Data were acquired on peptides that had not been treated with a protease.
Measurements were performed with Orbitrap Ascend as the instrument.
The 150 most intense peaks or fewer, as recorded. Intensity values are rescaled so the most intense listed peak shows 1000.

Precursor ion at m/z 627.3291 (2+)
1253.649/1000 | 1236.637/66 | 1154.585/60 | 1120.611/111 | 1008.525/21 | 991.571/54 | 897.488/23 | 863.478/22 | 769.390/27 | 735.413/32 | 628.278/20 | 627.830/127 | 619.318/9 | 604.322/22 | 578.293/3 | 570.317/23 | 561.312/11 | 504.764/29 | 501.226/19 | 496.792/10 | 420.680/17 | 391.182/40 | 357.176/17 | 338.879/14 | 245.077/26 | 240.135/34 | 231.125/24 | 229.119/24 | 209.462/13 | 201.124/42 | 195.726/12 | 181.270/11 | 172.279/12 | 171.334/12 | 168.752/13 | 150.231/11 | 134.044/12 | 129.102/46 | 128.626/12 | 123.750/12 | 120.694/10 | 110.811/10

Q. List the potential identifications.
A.
- VEQKHIQKED (prob. 99%)

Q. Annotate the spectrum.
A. y1 134.044 | a2 201.124 | b2 229.119 | y2-18 245.077 | b3 357.176 | y3 391.182 | y4-18 501.226 | y8-17^2 504.764 | b5-18 604.322 | b6 735.413 | y6 769.390 | b7 863.478 | y7 897.488 | b8 991.571 | y8-17 1008.525 | b9 1120.611 | y9 1154.585 | p 1253.649

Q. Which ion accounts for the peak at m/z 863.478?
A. m/z 863.478: b7, the first 7 residues (VEQKHIQ), charge 1+.